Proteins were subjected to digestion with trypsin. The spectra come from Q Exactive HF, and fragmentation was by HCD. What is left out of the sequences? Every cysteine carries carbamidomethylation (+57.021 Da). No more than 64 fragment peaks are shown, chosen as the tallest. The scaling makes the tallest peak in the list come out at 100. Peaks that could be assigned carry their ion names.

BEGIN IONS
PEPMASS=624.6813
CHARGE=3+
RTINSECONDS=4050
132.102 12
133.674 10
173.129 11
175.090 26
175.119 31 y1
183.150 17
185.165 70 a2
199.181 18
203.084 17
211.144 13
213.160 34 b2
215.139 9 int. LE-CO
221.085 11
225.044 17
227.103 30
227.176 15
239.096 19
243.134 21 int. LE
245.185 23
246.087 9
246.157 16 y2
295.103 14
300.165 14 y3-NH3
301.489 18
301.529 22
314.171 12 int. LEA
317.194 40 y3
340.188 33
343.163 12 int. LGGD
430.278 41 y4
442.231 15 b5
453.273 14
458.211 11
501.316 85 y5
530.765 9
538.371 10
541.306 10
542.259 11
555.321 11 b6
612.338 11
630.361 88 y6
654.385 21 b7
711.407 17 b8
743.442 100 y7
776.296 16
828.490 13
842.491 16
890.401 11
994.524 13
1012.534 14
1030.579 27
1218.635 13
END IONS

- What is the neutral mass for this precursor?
  Neutral mass: 1871.022 Da; formula: (m/z − 1.00728) × 3.

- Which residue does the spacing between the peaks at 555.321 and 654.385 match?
  That is a gap of 99.064, so it matches valine (V) (residue mass 99.068).

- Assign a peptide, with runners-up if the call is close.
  {"VLGGDLVGMSTVLEAIAAR": 0.99}

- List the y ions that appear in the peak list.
  y1, y2, y3, y4, y5, y6 and y7.

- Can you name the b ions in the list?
  b2, b5, b6, b7 and b8.